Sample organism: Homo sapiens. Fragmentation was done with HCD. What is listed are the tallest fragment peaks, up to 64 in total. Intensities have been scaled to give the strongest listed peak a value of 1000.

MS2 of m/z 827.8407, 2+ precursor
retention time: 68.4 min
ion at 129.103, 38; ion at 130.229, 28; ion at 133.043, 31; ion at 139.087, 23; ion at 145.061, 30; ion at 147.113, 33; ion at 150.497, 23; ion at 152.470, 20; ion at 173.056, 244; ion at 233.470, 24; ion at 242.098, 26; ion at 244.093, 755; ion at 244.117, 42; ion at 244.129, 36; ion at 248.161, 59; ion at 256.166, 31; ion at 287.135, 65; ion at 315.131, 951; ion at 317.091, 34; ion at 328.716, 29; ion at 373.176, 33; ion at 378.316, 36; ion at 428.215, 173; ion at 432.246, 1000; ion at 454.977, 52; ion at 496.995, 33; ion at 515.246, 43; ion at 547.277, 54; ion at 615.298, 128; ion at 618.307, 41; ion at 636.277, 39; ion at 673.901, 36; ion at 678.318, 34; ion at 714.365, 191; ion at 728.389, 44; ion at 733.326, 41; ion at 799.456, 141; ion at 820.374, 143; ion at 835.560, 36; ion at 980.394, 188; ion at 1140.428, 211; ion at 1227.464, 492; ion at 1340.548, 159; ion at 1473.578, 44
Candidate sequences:
1. (carb)-EAALSC(cam)C(cam)SDADPSTK	very strong
Formula: C63H103N19O29S2
Theoretical neutral mass: 1653.6611 Da
Precursor mass error: +3.5 ppm
From protein: Lactoylglutathione lyase (GLO1, Q04760)
Organism: Homo sapiens
Peak annotations: 147.11 (y1); 248.16 (y2); 432.25 (y4); 547.28 (y5); 618.31 (y6); 820.37 (y8); 980.39 (y9); 1140.43 (y10); 1227.46 (y11); 1340.55 (y12); 173.06 (b1); 244.09 (b2); 315.13 (b3); 428.22 (b4); 515.25 (b5); 129.10 (y1-18); 145.06 (a1); 287.14 (a3); 256.17 (internal AAL); 133.04 (imm. C(cam))